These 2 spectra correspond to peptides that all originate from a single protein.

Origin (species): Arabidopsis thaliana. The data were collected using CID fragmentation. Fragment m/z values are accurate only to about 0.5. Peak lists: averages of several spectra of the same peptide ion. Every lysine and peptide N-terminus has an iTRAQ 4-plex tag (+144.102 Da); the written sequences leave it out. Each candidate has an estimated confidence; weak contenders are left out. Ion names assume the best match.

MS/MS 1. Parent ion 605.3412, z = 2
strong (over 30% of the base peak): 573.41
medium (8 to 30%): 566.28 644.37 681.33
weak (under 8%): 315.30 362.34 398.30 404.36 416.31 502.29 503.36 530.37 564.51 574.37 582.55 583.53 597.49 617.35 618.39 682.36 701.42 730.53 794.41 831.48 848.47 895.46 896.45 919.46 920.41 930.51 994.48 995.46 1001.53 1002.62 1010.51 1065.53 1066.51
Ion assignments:
| m/z | ion |
|---|---|
| 362.34 | y2 +AK |
| 566.28 | y4 +GM(ox) |
| 681.33 | y5 +D |
| 794.41 | y6 +L |
| 895.46 | y7 +T |
| 994.48 | y8 +V |
| 315.30 | b2 +AV |
| 416.31 | b3 +T |
| 644.37 | b5 +LD |
| 701.42 | b6 +G |
| 848.47 | b7 +M(ox) |
| 919.46 | b8 +A |
| 398.30 | b3-H2O |
| 682.36 | y5 iso1 |
| 896.45 | y7 iso1 |
| 920.41 | b8 iso1 |
| 995.46 | y8 iso1 |
Interpretation: AVTLDGM(ox)AK, confident, 99%

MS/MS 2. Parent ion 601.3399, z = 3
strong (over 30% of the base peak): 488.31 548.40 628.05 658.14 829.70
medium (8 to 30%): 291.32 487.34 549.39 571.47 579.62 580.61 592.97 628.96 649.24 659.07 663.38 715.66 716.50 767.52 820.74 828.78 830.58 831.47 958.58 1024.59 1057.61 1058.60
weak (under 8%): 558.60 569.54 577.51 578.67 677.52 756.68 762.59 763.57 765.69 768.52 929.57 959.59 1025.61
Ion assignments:
| m/z | ion |
|---|---|
| 291.32 | y1 +K |
| 548.40 | y3 +WA |
| 663.38 | y4 +D |
| 762.59 | y5 +V |
| 958.58 | y7 +PV |
| 658.14 | y10²⁺ +TVR |
| 715.66 | y11²⁺ +D |
| 488.31 | b3 +DLD |
| 628.05 | b10²⁺ |
| 756.68 | b12²⁺ +WA |
| 549.39 | y3 iso1 |
| 959.59 | y7 iso1 |
Interpretation: DLDTVRPVVDWAK, confident, 99%

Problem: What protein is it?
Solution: Chloroplast stem-loop binding protein of 41 kDa a, chloroplastic (CSP41A, Q9LYA9).

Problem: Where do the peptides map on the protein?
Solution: DLDTVRPVVDWAK (168-180), AVTLDGMAK (305-313).

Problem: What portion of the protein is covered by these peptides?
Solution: They cover 22 of 406 residues (5%).